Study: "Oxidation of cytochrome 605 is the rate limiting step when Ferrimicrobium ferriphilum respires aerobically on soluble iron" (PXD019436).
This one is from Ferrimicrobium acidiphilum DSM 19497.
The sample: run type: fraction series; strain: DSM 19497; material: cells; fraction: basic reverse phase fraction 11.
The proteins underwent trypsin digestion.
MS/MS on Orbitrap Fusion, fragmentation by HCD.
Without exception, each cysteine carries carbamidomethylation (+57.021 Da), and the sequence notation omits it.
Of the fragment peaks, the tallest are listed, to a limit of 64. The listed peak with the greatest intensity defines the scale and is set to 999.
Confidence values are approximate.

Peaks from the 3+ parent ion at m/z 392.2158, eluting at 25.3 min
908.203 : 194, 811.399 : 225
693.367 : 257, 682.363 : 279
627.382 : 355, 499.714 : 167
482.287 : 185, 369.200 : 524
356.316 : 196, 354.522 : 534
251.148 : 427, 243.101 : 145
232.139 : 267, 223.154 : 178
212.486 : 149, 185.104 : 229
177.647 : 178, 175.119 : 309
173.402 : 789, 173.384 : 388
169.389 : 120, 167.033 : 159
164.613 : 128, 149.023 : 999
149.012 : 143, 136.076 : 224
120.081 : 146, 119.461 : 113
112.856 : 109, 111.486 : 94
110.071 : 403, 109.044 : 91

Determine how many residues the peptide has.
Peptide length = 10 residues.

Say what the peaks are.
175.119 y(1); 232.139 y(2); 369.200 y(3); 185.104 y(3)^2+; 482.287 y(4); 682.363 y(6); 811.399 y(7); 354.522 y(9)^3+; 251.148 b(2); 693.367 b(6); 223.154 a(2); 110.071 imm. H

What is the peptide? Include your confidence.
LHIEEALHGR (confidence 99%)